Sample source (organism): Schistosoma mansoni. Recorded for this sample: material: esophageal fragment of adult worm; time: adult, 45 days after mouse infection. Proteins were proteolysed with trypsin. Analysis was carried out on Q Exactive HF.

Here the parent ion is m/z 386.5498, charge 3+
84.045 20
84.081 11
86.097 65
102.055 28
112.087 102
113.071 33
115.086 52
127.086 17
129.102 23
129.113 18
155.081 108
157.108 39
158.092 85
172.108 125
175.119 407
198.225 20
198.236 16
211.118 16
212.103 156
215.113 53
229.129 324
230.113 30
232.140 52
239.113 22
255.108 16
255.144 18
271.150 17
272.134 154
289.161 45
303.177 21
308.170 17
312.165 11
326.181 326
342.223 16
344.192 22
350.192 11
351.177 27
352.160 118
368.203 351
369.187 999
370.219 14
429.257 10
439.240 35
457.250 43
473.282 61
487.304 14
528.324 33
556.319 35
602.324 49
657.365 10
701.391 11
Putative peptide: RNVSVEGLQR [0.99]
Formula: C47H84N18O16; Theoretical neutral mass: 1156.6313 Da; Precursor error: -3.2 ppm; Matched intensity: 33%; Order not shown by the fragments: R1-N2, G7-L8
Fragment annotation: 84.045 (imm E-18), 86.097 (imm L/I), 102.055 (imm E), 112.087 (imm R-17), 129.113 (a1), 157.108 (y1-18), 158.092 (y1-17), 175.119 (y1), 229.129 (b4^2), 271.150 (b2), 303.177 (y2), 342.223 (a3), 370.219 (b3), 429.257 (a4), 439.240 (b4-18), 457.250 (b4), 473.282 (y4), 528.324 (a5), 556.319 (b5), 602.324 (y5), 701.391 (y6)